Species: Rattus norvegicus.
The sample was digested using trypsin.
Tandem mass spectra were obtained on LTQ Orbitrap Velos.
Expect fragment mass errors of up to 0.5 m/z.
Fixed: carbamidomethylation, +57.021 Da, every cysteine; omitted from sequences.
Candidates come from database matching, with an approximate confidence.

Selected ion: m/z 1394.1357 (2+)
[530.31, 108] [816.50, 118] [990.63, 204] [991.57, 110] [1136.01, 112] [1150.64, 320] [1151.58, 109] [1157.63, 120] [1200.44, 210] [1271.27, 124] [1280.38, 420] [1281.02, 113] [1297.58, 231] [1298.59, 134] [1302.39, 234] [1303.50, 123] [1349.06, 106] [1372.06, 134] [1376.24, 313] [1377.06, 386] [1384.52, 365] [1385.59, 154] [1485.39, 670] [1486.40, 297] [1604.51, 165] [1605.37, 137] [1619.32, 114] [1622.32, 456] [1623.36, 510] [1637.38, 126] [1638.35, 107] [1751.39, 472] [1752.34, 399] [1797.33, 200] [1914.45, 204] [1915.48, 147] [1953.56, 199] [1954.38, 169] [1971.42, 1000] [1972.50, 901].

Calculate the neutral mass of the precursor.
Taking the proton mass 1.00728 off the m/z and then multiplying by 2 gives 2786.257 Da.

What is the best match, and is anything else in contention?
VECGAWIGYEHTSFCGQQFILER
ID confidence: 0.99

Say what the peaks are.
530.31 y4 | 1136.01 y18 2+ | 1280.38 y21 2+ or y10-NH3 | 1297.58 y10 | 1298.59 y10 M+1 | 1302.39 b11 | 1303.50 b11 M+1 | 1384.52 y11 | 1385.59 y11 M+1 | 1485.39 y12 | 1486.40 y12 M+1 | 1604.51 y13-H2O | 1605.37 y13-H2O M+1 | 1619.32 b14-H2O | 1622.32 y13 | 1623.36 y13 M+1 | 1637.38 b14 | 1638.35 b14 M+1 | 1751.39 y14 | 1752.34 y14 M+1 | 1797.33 b15 | 1914.45 y15 | 1915.48 y15 M+1 | 1953.56 y16-H2O | 1954.38 y16-H2O M+1 | 1971.42 y16 | 1972.50 y16 M+1

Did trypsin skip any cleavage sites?
No.

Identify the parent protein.
Beta-crystallin A3 (Cryba1, P14881), residues 68 to 90.

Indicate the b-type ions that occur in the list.
b11, b14 and b15.

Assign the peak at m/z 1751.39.
The identity of the m/z 1751.39 peak is y14: the last 14 residues (EHTSFCGQQFILER), charge 1+.